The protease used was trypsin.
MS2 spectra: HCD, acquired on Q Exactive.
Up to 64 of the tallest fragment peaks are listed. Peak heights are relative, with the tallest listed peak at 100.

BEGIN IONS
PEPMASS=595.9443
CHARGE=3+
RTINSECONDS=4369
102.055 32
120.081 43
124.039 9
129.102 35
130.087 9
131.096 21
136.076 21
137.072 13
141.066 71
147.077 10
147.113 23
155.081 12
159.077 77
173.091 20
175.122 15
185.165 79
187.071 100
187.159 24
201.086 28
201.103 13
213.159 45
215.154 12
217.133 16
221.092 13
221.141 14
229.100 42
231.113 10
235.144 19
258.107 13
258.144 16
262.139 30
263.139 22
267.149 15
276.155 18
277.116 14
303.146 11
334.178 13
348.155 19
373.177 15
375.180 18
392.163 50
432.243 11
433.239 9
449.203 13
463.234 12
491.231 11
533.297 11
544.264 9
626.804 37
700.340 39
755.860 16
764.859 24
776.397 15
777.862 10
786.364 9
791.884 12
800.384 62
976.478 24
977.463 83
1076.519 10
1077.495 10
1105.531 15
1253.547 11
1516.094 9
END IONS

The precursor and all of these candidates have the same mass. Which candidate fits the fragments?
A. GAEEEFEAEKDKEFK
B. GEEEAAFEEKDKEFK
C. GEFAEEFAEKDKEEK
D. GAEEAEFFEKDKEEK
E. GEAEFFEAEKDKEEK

Option E. Compare the matched b and y ions: 4 for A, 3 for B, 9 for C, 8 for D and 13 for E.

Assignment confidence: confident
Labelled peaks: 102.055 (E immonium), 120.081 (F immonium), 129.102 (y1-H2O), 130.087 (y1-NH3), 147.113 (y1), 159.077 (a2), 187.071 (b2), 258.107 (b3), 258.144 (y2-H2O), 267.149 (y4++), 276.155 (y2), 348.155 (internal AEF), 533.297 (y4), 544.264 (y9-H2O++), 626.804 (y10++), 700.340 (y11++), 755.860 (y12-H2O++), 764.859 (y12++), 800.384 (y13++), 976.478 (y8), 1105.531 (y9), 1253.547 (b11)